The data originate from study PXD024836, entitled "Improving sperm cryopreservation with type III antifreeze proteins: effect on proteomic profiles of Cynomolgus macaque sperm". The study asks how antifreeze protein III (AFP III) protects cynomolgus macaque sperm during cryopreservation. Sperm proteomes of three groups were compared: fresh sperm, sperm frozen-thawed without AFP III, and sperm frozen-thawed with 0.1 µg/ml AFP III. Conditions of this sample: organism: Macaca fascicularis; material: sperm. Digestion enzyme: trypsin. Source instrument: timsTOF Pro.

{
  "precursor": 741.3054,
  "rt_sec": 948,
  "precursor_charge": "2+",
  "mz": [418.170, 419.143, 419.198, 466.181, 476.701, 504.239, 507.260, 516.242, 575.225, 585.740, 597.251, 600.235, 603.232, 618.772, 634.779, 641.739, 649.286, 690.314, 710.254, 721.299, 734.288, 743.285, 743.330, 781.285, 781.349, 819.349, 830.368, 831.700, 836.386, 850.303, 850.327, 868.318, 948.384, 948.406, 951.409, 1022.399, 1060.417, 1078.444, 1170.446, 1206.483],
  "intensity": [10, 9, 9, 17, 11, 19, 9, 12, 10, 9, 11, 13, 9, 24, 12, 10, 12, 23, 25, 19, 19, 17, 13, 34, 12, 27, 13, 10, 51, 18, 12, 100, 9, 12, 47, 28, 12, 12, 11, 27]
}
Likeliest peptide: FQEEEEWNDQK, near certain, 99%
Mods: none | Theoretical neutral mass: 1480.6107 Da | Bonds covered: 5 of 10 | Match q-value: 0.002 | Precursor neutral mass: 1480.596 Da
Peak labels:
| m/z | ion |
|---|---|
| 819.349 | y6 |
| 1206.483 | y9 |
| 690.314 | y5 |
| 504.239 | y4 |
| 948.406 | y7 |
| 1060.417 | y8-NH3 |